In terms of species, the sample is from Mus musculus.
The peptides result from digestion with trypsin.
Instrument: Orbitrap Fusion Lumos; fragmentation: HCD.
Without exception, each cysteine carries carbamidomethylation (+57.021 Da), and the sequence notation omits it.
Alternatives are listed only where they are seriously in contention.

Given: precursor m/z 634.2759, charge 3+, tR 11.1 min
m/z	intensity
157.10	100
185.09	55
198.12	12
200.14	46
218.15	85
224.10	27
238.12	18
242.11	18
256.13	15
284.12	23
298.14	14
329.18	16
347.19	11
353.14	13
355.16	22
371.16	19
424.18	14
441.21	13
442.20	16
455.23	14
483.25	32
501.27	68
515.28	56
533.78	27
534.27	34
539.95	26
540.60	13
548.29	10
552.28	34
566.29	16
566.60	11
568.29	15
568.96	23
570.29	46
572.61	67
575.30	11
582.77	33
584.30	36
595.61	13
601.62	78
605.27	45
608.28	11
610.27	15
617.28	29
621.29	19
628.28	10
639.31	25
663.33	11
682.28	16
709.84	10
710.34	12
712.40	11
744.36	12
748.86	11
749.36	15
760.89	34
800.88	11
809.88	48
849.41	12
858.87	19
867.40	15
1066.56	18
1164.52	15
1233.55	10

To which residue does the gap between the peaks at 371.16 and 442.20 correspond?
The gap comes to 71.04. The residue that fits is alanine (A), residue mass 71.04.

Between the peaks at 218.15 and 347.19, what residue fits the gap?
The interval measures 129.04 and matches glutamate (E), residue mass 129.04.

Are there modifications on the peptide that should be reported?
Yes. Mods: phosphorylation on S7 and phosphorylation on S13.

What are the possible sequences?
SPGEAKS(+79.97)PGEAKS(+79.97)PAEAK 0.99

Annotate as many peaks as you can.
157.10 → a2
185.09 → b2
200.14 → y2-H2O
218.15 → y2
224.10 → b3-H2O
242.11 → b3
284.12 → internal PGE
298.14 → internal PAE
329.18 → y3-H2O
347.19 → y3
353.14 → b4-H2O
355.16 → internal PGEA
371.16 → b4
424.18 → b5-H2O
441.21 → y8²⁺
442.20 → b5
483.25 → internal PGEAK
515.28 → y5
533.78 → y11-H3PO4²⁺
552.28 → b6-H2O
570.29 → b6
582.77 → y11²⁺
584.30 → y6-H3PO4
601.62 → p-H3PO4³⁺
605.27 → y17³⁺
610.27 → b12²⁺
617.28 → y12-H3PO4²⁺
628.28 → p-H2O³⁺
639.31 → b7-H3PO4
682.28 → y6
712.40 → y7-H3PO4
809.88 → y16-H3PO4²⁺
858.87 → y16²⁺
1066.56 → y11-H3PO4
1164.52 → y11
1233.55 → y12-H3PO4